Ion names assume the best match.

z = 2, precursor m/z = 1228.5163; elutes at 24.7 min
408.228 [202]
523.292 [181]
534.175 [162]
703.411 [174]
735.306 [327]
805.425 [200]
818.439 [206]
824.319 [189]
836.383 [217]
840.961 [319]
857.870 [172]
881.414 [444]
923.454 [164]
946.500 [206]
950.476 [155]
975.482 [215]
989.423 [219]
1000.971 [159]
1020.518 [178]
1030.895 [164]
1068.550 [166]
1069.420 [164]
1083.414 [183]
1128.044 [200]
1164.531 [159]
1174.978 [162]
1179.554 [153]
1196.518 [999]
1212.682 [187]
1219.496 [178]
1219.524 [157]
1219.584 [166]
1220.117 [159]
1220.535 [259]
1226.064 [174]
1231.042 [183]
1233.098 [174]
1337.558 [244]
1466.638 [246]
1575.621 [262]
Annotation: 523.292 is y4, 881.414 is y7, 1196.518 is parent-CH4SO++, 1219.524 is parent-H2O++, 1575.621 is b14
Interpretation: [Gln->pyro-Glu]-QGDQYSC[Carbamidomethyl]M[Oxidation]VGHEALPM[Oxidation]NFTQK, uncertain, 60%

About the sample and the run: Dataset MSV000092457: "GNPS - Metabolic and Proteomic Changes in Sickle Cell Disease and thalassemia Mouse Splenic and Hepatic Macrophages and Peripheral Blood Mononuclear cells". Species sampled: Mus musculus. Digestion: trypsin. Tandem mass spectra were obtained on timsTOF Pro 2.